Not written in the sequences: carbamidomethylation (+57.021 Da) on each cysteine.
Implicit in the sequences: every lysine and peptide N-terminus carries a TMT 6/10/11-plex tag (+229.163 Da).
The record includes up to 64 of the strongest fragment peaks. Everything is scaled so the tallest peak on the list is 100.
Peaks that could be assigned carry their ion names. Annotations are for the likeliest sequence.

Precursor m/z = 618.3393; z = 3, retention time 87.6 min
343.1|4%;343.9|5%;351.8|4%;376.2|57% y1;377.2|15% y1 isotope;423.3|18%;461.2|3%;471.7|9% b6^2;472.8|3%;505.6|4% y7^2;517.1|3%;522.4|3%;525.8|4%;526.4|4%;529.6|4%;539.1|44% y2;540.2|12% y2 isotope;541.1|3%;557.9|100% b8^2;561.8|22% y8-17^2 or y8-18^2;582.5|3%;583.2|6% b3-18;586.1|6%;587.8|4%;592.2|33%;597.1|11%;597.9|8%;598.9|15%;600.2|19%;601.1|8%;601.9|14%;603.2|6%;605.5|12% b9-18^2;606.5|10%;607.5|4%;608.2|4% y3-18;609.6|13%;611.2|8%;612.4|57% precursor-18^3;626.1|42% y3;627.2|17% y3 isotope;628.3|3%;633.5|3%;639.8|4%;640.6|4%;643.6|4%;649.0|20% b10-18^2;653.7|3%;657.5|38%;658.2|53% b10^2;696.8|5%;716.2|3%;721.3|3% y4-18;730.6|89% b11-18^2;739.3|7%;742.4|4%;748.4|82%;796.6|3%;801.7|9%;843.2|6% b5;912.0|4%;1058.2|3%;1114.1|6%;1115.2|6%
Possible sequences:
* EQNIEVDGLSYK [99%]
Precursor mass error: -1.2 ppm | Bond coverage: 6 of 11 | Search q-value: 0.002 | From protein: Netrin receptor DCC (Dcc, P70211) | Position in protein: 573-584 | Species: Mus musculus | Measured neutral mass: 1851.996 Da | Residues the ladder does not order: E1-E5, D7-G8

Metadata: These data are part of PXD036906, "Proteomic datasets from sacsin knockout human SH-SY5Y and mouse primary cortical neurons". The analysed material came from Mus musculus. Cleavage enzyme: trypsin. Which fragmentation method? CID. Fragment tolerance: 0.5 m/z.